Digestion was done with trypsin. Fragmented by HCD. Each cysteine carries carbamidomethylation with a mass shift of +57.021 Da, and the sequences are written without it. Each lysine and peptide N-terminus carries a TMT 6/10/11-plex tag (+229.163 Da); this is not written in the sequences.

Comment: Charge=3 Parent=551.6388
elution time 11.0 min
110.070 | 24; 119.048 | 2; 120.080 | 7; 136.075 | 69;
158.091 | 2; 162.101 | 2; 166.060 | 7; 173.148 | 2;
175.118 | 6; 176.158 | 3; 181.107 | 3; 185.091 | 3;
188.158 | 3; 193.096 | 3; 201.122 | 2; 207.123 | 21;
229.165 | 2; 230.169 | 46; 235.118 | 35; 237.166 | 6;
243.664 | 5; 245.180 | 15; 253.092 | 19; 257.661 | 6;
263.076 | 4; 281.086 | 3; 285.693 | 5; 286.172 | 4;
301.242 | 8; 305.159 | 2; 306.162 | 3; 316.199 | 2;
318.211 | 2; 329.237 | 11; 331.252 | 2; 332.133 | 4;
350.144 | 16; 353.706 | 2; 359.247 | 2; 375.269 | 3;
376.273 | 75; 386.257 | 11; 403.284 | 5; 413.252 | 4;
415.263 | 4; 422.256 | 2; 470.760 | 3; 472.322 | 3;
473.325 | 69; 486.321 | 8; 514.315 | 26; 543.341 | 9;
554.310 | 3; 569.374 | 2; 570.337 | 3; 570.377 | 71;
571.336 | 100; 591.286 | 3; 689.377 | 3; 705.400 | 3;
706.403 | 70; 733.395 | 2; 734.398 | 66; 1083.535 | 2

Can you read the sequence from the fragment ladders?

The precursor m/z of 551.6388 at charge 3+ translates to a neutral mass of 1651.895 Da.

y series, reading in from the C-terminus, initial value water plus a proton (19.018):
y1 376.273: +357.255 = K(+229.16)
y2 473.325: +97.052 = P
y3 570.377: +97.052 = P
From the final y ion to the whole peptide (MH+): 1082.52 = a gap (residues unknown)

b series, read from the N-terminus, beginning at a proton (1.007):
b1 329.237: +328.230 = V with the terminal +229.16
b2 386.257: +57.020 = G
b3 514.315: +128.058 = Q
b4 571.336: +57.021 = G
b5 734.398: +163.062 = Y
b(n) 1083.535: +349.137 = a gap (could be W + Y, in either order)
Last b -> MH+ - H2O (whole peptide): 551.36 = a gap (residues unknown)

The steps fix VGQGY[349.137 Da]PPK, where a mass stands for residues that they leave open.

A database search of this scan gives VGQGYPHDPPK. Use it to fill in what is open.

349.137: PHD, 349.139 by calculation
Its calculated mass is 1651.909 Da, and the precursor gives 1651.895.

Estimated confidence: secure
Assigned peaks: 376.27 -> y1; 473.33 -> y2; 237.17 -> y2(2+); 570.38 -> y3; 285.69 -> y3(2+); 329.24 -> b1; 386.26 -> b2; 514.32 -> b3; 571.34 -> b4; 734.40 -> b5; 1083.54 -> b8; 359.25 -> y1-NH3; 554.31 -> b4-NH3; 301.24 -> a1; 486.32 -> a3; 543.34 -> a4; 706.40 -> a5; 207.12 -> int. PH-CO; 235.12 -> int. PH; 253.09 -> int. HD; 350.14 -> int. PHD; 110.07 -> immonium H; 136.08 -> immonium Y; 230.17 -> tag ion